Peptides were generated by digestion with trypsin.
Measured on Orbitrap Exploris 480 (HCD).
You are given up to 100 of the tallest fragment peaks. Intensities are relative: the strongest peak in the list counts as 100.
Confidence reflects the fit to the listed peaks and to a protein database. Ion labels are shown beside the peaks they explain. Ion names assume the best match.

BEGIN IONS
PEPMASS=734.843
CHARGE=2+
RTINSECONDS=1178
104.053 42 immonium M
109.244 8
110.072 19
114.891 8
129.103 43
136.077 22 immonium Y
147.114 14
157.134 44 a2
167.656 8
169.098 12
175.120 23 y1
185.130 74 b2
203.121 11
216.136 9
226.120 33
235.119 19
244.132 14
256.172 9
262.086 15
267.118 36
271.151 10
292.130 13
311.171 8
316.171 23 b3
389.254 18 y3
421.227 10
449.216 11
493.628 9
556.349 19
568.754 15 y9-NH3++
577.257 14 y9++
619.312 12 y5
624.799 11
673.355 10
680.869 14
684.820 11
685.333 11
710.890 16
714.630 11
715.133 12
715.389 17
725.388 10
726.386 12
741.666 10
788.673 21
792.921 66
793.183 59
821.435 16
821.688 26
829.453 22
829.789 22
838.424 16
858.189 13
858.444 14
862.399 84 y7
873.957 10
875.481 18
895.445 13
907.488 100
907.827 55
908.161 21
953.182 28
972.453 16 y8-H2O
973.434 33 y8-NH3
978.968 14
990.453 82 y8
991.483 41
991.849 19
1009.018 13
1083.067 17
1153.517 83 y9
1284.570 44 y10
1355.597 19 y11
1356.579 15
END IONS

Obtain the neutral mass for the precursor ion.
1467.671 Da, found by subtracting 1.00728 from the m/z and multiplying the difference by 2.

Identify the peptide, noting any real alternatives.
- IAMYQENDDLTR (0.99)

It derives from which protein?
Methionine synthase (DEACI_1435, A0A8S0WF89), residues 107 to 118.

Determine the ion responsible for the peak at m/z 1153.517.
The annotation at m/z 1153.517 is y9, which stands for the last 9 residues (YQENDDLTR), charge 1+.

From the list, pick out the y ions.
y1, y3, y5, y7, y8, y9, y10 and y11.

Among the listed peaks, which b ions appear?
b2 and b3.